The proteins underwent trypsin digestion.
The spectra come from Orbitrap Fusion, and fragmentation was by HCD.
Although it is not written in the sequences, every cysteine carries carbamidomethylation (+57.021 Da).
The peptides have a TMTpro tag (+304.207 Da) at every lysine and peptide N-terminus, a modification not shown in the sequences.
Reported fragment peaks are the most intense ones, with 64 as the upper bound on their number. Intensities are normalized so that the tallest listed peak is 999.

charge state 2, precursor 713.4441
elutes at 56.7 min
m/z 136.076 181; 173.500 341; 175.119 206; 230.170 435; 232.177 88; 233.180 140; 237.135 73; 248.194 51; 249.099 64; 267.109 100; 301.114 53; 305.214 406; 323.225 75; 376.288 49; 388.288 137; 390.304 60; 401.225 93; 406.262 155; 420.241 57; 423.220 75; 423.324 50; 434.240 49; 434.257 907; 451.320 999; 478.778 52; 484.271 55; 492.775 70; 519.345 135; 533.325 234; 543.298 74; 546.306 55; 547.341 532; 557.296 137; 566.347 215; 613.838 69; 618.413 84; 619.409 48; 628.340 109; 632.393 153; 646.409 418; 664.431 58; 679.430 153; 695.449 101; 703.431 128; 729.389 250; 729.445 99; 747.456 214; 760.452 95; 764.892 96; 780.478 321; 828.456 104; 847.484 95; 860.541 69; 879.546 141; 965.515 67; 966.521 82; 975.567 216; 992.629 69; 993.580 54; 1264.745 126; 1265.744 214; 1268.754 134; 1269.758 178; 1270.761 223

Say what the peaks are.
451.320 -> y1 | 434.257 -> b1 | 547.341 -> b2 | 646.409 -> b3 | 305.214 -> whole tag | 780.478 -> y4 | 975.567 -> b6 | 566.347 -> y2 | 747.456 -> b4 | 406.262 -> a1 | 679.430 -> y3 | 879.546 -> y5 | 519.345 -> a2 | 729.445 -> b4-H2O | 618.413 -> a3 | 860.541 -> b5 | 992.629 -> y6

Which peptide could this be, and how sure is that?
EIVTLDK (prob. 99%)

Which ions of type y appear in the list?
y1, y2, y3, y4, y5 and y6.

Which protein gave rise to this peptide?
RCG59981 (Elfn2, A6HSL8), residues 344 to 350.